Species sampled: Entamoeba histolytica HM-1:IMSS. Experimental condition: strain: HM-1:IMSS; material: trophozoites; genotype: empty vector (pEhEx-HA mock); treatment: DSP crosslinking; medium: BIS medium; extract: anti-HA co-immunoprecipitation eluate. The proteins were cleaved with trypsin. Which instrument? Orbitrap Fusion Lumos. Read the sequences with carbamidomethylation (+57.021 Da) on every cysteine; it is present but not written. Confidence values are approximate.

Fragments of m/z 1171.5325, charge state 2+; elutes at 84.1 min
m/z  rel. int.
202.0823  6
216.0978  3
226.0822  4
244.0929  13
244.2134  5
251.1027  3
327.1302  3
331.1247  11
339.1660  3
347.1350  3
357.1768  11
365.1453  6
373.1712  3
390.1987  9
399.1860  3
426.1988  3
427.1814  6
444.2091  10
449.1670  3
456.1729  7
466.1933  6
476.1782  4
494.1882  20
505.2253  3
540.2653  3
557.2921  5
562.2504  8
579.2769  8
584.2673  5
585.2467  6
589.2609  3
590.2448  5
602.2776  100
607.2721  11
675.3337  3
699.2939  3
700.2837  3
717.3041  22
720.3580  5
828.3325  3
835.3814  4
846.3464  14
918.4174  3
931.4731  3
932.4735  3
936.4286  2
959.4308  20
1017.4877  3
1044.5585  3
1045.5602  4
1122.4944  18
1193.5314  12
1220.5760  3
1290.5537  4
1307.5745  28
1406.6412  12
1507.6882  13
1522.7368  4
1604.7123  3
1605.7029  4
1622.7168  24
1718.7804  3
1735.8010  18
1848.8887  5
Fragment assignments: y3 +NEK = 390.1987; y4 +D = 505.2253; y5 +P = 602.2776; y6 +D = 717.3041; y7 +E = 846.3464; y8 +L = 959.4308; y9 +Y = 1122.4944; y10 +A = 1193.5314; y11 +N = 1307.5745; y12 +V = 1406.6412; y13 +T = 1507.6882; y14 +D = 1622.7168; y15 +L = 1735.8010; y16 +L = 1848.8887; b2 +YS = 251.1027; b3 +N = 365.1453; b4 +E = 494.1882; b5 +L = 607.2721; b6 +L = 720.3580; b7 +D = 835.3814; b8 +T = 936.4286; b11 +VNA = 1220.5760; y3-NH3 = 373.1712; y5-H2O = 584.2673; y5-NH3 = 585.2467; y6-H2O = 699.2939; y6-NH3 = 700.2837; y7-H2O = 828.3325; y11-NH3 = 1290.5537; y14-H2O = 1604.7123; y14-NH3 = 1605.7029; y15-NH3 = 1718.7804; b3-H2O = 347.1350; b4-H2O = 476.1782; b5-H2O = 589.2609; b5-NH3 = 590.2448; b8-H2O = 918.4174; b9-H2O = 1017.4877; a4 = 466.1933; a5 = 579.2769; internal-SN = 202.0823; internal-NE-CO = 216.0978; internal-NE-H2O = 226.0822; internal-NE = 244.0929; internal-PDN = 327.1302; internal-SNE = 331.1247; internal-NEL-H2O = 339.1660; internal-NEL = 357.1768; internal-SNEL = 444.2091; internal-PDNE = 456.1729
Likeliest peptide: YSNELLDTVNAYLEDPDNEK [near certain, 99%]
Chemical formula: C101H152N24O40; Error: -4.0 ppm; Matched intensity: 90%; Bond coverage: 16 of 19; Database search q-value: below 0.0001; Organism: Entamoeba histolytica; Measured neutral mass: 2341.050 Da